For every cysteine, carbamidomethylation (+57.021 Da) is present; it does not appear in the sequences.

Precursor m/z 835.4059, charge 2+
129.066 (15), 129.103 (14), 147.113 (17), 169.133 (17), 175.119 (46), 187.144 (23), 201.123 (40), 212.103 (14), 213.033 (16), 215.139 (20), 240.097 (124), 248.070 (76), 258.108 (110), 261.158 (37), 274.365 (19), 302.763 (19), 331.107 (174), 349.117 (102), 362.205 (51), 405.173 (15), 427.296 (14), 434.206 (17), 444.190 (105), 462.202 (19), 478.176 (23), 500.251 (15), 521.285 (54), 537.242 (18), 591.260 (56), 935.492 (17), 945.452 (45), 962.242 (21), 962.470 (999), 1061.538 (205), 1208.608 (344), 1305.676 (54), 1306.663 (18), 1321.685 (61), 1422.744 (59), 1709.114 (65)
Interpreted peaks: 175.119 [y1 +R], 521.285 [y4 +AFQ], 962.470 [y8], 1061.538 [y9 +V], 1208.608 [y10 +F], 1321.685 [y11 +I], 1422.744 [y12 +T], 248.070 [b2 +SC], 349.117 [b3 +T], 462.202 [b4 +I], 945.452 [y8-NH3], 331.107 [b3-H2O], 444.190 [b4-H2O], 591.260 [b5-H2O], 434.206 [a4], 187.144 [internal TI-CO], 215.139 [internal TI], 261.158 [internal IF], 362.205 [internal TIF]
Hits:
1) SCTIFVPTNEAFQR, probability 0.99
Modifications: only the fixed ones | Molecular formula: C73H112N20O23S | Mass error: +2.5 ppm | Protein's organism: Drosophila melanogaster

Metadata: Sample origin: Drosophila melanogaster. Sample conditions: material: flight muscle. Proteolysis: trypsin. Peptides were fragmented with HCD and the spectra were recorded on Q Exactive HF.